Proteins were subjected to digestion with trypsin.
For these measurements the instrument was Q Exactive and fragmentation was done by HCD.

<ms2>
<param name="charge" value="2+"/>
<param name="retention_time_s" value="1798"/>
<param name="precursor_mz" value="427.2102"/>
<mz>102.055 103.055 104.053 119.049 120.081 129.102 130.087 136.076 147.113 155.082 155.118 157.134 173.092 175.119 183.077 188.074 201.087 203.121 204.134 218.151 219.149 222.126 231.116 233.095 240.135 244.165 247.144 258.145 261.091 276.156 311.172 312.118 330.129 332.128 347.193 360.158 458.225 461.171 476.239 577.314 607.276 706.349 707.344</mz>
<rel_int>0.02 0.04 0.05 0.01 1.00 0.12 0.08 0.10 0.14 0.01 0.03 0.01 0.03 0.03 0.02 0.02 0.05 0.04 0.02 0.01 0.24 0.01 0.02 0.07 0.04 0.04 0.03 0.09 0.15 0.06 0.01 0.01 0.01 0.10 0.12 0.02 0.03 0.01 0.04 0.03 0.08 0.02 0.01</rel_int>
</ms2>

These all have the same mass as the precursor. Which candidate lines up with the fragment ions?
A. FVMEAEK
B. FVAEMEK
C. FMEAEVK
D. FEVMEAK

FVMEAEK, listed as A.

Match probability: 99%
What each peak is: immonium E = 102.055 | immonium M = 104.053 | immonium F = 120.081 | y1-H2O = 129.102 | y1-NH3 = 130.087 | y1 = 147.113 | internal EA-CO = 173.092 | internal EA-H2O = 183.077 | internal EA = 201.087 | internal VM-CO = 203.121 | a2 = 219.149 | internal VM = 231.116 | internal ME-CO = 233.095 | b2 = 247.144 | y2-H2O = 258.145 | internal ME = 261.091 | y2 = 276.156 | internal EAE-H2O = 312.118 | internal EAE = 330.129 | internal MEA = 332.128 | y3 = 347.193 | internal VME = 360.158 | y4-H2O = 458.225 | internal MEAE = 461.171 | y4 = 476.239 | y5 = 607.276 | y6 = 706.349